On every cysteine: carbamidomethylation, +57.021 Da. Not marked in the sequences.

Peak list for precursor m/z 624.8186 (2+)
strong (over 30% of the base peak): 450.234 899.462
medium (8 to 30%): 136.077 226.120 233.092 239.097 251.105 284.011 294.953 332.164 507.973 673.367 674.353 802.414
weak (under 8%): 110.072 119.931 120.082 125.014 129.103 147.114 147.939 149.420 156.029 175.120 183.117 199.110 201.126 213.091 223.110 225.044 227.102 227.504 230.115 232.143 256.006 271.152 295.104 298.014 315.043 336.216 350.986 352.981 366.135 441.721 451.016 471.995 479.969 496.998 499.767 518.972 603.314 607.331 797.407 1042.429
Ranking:
- YSVPQAELQ[Deamidated]GR 95%
PTMs: deamidation on Q9 | Elemental formula: C54H85N15O19 | Monoisotopic mass: 1247.6146 Da | Intensity explained: 62% | Cleavages seen: 7 of 10 | Residues whose order the peaks leave open: Y1-S2, E7-Q9
Peak annotations: 136.077: immonium Y, 175.120: y1, 223.110: a2, 226.120: int PQ, 232.143: y2, 233.092: b2-H2O, 251.105: b2, 332.164: b3-H2O, 441.721: y8-NH3++, 450.234: y8++, 499.767: y9++, 603.314: y5, 674.353: y6, 802.414: y7, 899.462: y8

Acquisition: The biological material was derived from Homo sapiens. The digestion used trypsin. Fragmentation by HCD.